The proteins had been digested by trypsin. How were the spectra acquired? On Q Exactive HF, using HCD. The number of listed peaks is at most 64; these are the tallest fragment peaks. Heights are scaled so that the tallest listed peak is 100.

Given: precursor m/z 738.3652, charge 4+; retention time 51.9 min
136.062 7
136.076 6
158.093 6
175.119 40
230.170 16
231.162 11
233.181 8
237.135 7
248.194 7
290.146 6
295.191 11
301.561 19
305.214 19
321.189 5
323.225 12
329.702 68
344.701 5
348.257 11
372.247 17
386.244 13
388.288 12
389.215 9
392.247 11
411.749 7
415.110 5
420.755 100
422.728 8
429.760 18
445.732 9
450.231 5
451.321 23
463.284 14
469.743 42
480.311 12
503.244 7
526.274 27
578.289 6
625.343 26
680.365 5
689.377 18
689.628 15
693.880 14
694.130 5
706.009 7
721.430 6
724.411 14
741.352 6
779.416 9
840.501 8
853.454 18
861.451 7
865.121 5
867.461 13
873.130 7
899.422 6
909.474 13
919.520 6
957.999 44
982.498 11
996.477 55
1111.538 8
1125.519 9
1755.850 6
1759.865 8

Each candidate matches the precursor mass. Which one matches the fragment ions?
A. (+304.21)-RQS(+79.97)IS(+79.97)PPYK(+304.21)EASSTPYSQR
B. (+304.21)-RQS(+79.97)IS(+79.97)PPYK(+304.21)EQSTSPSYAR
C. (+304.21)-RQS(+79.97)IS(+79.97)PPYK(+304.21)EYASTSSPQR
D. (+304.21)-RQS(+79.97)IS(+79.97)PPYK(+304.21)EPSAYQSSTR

Answer: D
For the b and y ions, the match counts are 8 for A, 8 for B, 8 for C and 12 for D.

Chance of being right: 99%
Ions assigned:
175.119  y(1) +R
450.231  y(4) +SST
578.289  y(5) +Q
741.352  y(6) +Y
899.422  y(8) +SA
996.477  y(9) +P
1125.519  y(10) +E
779.416  y(11)^2+ +K(+304.21)
909.474  y(13)^2+ +PY
957.999  y(14)^2+ +P
231.162  b(1)^2+ +(+304.21)-R
295.191  b(2)^2+ +Q
158.093  y(1)-17
329.702  b(3)-98^2+
386.244  b(4)-98^2+
469.743  b(5)-98^2+
919.520  internal-PPYK(+304.21)E
136.076  immonium Y
305.214  tag ion